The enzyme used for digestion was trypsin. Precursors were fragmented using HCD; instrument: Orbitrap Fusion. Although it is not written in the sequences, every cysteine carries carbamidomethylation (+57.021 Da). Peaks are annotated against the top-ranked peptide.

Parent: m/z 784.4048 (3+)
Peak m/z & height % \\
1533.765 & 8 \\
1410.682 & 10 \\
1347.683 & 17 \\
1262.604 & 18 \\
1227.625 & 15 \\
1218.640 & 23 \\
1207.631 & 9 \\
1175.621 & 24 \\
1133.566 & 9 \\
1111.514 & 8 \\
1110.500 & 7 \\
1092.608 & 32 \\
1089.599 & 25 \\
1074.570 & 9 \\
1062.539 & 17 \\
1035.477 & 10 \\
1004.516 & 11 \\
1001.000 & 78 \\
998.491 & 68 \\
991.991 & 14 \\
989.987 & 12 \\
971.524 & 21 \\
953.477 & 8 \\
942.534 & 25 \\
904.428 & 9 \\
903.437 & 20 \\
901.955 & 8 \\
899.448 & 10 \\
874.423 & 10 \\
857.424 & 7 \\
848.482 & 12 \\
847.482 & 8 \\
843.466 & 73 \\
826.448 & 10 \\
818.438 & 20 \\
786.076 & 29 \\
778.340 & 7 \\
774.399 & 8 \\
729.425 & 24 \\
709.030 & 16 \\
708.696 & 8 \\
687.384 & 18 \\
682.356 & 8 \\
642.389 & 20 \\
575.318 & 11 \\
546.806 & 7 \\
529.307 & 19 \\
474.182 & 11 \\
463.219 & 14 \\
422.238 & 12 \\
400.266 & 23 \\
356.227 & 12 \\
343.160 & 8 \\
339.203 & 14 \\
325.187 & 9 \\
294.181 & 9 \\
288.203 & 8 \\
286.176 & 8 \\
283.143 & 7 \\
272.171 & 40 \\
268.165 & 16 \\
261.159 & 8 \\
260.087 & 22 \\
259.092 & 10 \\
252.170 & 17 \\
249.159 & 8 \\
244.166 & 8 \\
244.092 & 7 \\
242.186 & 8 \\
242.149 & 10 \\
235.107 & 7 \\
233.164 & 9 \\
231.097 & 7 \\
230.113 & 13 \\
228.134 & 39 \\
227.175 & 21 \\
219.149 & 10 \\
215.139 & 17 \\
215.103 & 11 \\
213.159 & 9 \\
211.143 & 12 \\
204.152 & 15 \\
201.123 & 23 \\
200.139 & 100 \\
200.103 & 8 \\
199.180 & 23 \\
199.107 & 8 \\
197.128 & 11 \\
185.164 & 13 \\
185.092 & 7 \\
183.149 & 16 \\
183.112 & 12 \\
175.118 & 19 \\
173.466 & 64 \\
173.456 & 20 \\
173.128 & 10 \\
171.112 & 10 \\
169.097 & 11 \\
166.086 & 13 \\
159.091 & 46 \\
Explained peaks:
175.118,y1 +R
272.171,y2 +P
400.266,y3 +K
529.307,y4 +E
642.389,y5 +L
729.425,y6 +S
843.466,y7 +N
422.238,y7^2
942.534,y8 +V
1089.599,y9 +F
1218.640,y10 +E
1347.683,y11 +E
1533.765,y12 +W
899.448,y14^2 +YT
998.491,y16^2 +PT
1062.539,y17^2 +K
708.696,y17^3
228.134,b2 +NL
356.227,b3 +K
818.438,b7
1004.516,b8 +W
1133.566,b9 +E
1262.604,b10 +E
826.448,y7-NH3
989.987,y16-NH3^2
339.203,b3-NH3
903.437,b15-NH3^2
200.139,a2
171.112,internal PT-CO
173.128,internal SL-CO
183.112,internal SL-H2O
199.107,internal PT
201.123,internal SL
231.097,internal EE-CO
242.186,internal LK
259.092,internal EE
463.219,internal PTYT
778.340,internal PTYTWE
159.091,imm W
709.030,y17^3 13C
Matches:
* NLKPTYTWEEFVNSLEKPR (confidence 0.99)
PTMs: none
Chemical formula: C108H163N27O32
Explained intensity: 51%
Backbone bonds with an ion: 15 of 18
Order not shown by the fragments: N1-L2, P4-T5, Y6-T7